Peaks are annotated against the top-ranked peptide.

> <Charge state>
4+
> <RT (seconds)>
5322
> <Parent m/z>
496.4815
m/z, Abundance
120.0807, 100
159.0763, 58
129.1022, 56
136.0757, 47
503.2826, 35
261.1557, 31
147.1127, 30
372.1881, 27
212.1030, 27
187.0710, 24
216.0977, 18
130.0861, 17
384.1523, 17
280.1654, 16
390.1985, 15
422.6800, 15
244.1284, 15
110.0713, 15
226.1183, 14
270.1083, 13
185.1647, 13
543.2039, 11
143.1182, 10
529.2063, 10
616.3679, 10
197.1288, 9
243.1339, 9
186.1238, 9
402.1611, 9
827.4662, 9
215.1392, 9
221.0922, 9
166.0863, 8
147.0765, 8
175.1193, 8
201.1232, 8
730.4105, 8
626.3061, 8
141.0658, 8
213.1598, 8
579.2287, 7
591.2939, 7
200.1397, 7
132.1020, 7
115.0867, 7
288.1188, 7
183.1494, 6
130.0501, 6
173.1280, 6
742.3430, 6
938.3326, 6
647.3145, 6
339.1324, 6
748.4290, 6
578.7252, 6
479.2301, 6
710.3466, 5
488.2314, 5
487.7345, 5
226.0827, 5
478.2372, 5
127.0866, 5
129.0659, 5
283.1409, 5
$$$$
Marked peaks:
147.1127 → y1
261.1557 → y2
390.1985 → y3
503.2826 → y4
616.3679 → y5
730.4105 → y6
827.4662 → y7
187.0710 → b2
288.1188 → b3
402.1611 → b4
129.1022 → y1-H2O
130.0861 → y1-NH3
244.1284 → y2-NH3
372.1881 → y3-H2O
270.1083 → b3-H2O
384.1523 → b4-H2O
159.0763 → a2
212.1030 → internal-PN
215.1392 → internal-LE-CO
216.0977 → internal-TN
243.1339 → internal-LE
283.1409 → internal-APN
120.0807 → F immonium
Putative peptide: DATNVGDEGGFAPNILENK + a sodium ion in place of a proton (+21.982 Da) (site open) [90%]
Protein's organism: Bos taurus

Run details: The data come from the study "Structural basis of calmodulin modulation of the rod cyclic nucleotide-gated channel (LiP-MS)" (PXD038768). The sample under study is from Bos taurus. Sample conditions: material: rod outer segment membranes. Enzymatic digestion was performed using trypsin. Spectra from Orbitrap Exploris 480, fragmentation method HCD.